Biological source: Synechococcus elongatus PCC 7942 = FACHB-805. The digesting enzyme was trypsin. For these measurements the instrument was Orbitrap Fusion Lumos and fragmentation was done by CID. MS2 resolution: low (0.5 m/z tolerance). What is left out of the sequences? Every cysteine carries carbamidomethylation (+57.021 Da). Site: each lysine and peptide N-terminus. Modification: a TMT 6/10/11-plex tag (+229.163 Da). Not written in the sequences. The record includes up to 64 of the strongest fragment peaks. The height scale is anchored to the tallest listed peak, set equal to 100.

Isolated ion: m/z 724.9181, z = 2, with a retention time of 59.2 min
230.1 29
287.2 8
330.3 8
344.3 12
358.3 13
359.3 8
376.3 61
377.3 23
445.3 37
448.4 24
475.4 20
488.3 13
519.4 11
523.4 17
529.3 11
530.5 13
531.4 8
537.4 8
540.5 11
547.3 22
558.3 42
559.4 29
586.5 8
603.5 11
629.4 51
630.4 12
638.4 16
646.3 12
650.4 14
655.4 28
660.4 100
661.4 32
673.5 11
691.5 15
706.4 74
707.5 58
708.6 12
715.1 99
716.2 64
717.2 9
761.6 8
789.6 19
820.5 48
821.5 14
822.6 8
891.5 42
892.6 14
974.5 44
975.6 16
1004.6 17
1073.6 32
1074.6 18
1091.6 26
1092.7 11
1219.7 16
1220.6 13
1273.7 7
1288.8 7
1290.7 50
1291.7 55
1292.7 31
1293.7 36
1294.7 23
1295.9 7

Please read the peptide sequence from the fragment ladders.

In neutral form, the 2+ precursor at m/z 724.9181 has a mass of 1447.822 Da.

y fragments, read from the C-terminus, starting with one water and one proton (19.018):
y1 376.3: +357.3 = K(+229.16)
y2 475.4: +99.1 = V
y3 603.5: +128.1 = Q
y4 660.4: +56.9 = G
y5 820.5: +160.1 = C(+57.02)
y6 891.5: +71.0 = A
y7 1004.6: +113.1 = L/I
y8 1091.6: +87.0 = S
Remainder from the last y ion to MH+: 357.2 = possibly Q, or A + G, after taking off the terminal +229.16 (order not shown)

The b ions, taken from the N-terminus, build up from a proton (1.007):
b1 287.2: +286.2 = G with the terminal +229.16
b2 358.3: +71.1 = A
b3 445.3: +87.0 = S
b4 558.3: +113.0 = L/I
b5 629.4: +71.1 = A
b6 789.6: +160.2 = C(+57.02)
b8 974.5: +184.9 = possibly A + N, or G + Q (order not shown)
b9 1073.6: +99.1 = V
Remainder from the last b ion to MH+ minus water: 357.2 = K(+229.16)

For the matched peptide, GASLACGQVK, the calculated mass is 1447.822 Da. Caveat: nothing in these steps tells L from I.

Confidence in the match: confident
Fragment ions: 376.3 (y1), 475.4 (y2), 603.5 (y3), 660.4 (y4), 820.5 (y5), 891.5 (y6), 1004.6 (y7), 1091.6 (y8), 287.2 (b1), 358.3 (b2), 445.3 (b3), 558.3 (b4), 629.4 (b5), 789.6 (b6), 974.5 (b8), 1073.6 (b9), 537.4 (y8-H2O++), 540.5 (b4-H2O), 330.3 (a2), 761.6 (a6), 377.3 (y1 isotope), 630.4 (b5 isotope), 661.4 (y4 isotope), 821.5 (y5 isotope), 892.6 (y6 isotope), 975.6 (b8 isotope), 1092.7 (y8 isotope)